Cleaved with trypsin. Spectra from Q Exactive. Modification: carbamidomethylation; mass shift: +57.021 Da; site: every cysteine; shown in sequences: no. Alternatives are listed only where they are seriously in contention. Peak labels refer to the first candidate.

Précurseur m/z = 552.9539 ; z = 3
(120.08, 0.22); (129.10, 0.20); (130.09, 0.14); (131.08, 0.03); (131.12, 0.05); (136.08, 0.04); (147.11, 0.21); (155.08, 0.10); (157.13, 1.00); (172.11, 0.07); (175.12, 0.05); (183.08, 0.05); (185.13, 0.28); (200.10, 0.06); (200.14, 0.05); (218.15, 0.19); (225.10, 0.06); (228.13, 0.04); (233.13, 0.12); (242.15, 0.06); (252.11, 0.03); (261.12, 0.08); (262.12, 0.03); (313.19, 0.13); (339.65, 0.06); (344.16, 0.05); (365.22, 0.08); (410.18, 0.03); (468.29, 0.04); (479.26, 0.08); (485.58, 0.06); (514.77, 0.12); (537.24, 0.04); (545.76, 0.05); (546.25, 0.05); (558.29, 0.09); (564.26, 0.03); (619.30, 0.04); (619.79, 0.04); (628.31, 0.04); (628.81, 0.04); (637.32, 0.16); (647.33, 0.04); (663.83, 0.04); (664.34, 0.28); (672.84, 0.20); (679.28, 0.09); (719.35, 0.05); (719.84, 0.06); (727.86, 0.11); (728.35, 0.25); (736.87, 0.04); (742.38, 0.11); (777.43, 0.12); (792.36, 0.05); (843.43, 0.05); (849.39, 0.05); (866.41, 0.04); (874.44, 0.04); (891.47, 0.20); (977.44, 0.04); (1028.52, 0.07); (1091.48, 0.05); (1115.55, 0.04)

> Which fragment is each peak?
imm F = 120.08; y1-H2O+ = 129.10; y1-NH3+ = 130.09; y1+ = 147.11; a2+ = 157.13; internal-QA-CO = 172.11; b2+ = 185.13; internal-QA = 200.10; y2-H2O+ = 200.14; y2+ = 218.15; internal-SH = 225.10; internal-NL = 228.13; internal-LQ = 242.15; internal-HN = 252.11; internal-NF = 262.12; b3+ = 313.19; y3+ = 365.22; y4+ = 479.26; y9++ = 514.77; y10++ = 558.29; y12-H2O++ = 628.31; y12-NH3++ = 628.81; y12++ = 637.32; y13-H2O++ = 663.83; y6+ = 664.34; y13++ = 672.84; y14-H2O++ = 727.86; y14-NH3++ = 728.35; y14++ = 736.87; y7+ = 777.43; y8-NH3+ = 874.44; y8+ = 891.47; y9+ = 1028.52; y10+ = 1115.55

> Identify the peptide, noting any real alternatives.
1. ALQAGTSHNLGQNFAK: 99%

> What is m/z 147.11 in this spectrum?
The signal at m/z 147.11 is annotated y1+: the last residue (K), charge 1+.

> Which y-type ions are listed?
y1, y2, y3, y4, y6, y7, y8, y9, y10, y12, y13 and y14.

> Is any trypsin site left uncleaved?
No site was missed.

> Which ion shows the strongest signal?
The signal at m/z 157.13 corresponds to a2+, namely the first 2 residues (AL), charge 1+, minus CO.